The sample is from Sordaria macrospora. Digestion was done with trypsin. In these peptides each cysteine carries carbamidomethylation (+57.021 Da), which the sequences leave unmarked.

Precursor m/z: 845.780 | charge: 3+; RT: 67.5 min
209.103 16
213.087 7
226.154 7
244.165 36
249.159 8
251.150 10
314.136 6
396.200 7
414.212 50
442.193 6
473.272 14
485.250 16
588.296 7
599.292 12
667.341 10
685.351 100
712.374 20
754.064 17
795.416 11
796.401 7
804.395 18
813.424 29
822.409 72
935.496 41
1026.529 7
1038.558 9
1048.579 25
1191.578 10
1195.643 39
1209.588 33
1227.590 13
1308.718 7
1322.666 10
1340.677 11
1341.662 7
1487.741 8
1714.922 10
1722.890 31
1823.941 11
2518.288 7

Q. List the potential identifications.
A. YLHANLTPDTTLFLLHPDQTPK (confidence 0.99)

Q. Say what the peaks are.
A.
  244.165 y2
  473.272 y4
  588.296 y5
  685.351 y6
  822.409 y7
  935.496 y8
  1048.579 y9
  1195.643 y10
  1308.718 y11
  1722.890 y15
  1823.941 y16
  414.212 b3
  485.250 b4
  599.292 b5
  712.374 b6
  813.424 b7
  1227.590 b11
  1340.677 b12
  1487.741 b13
  226.154 y2-H2O
  667.341 y6-H2O
  804.395 y7-H2O
  396.200 b3-H2O
  795.416 b7-H2O
  796.401 b7-NH3
  1209.588 b11-H2O
  1322.666 b12-H2O
  249.159 a2
  209.103 int HA
  213.087 int PD
  251.150 int LH
  314.136 int TPD
  442.193 int PDQT

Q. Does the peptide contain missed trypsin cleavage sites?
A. Missed sites: 0.

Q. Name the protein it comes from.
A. Xaa-Pro aminopeptidase (SMACR_02260, A0A8S8ZKV1), residues 184 to 205.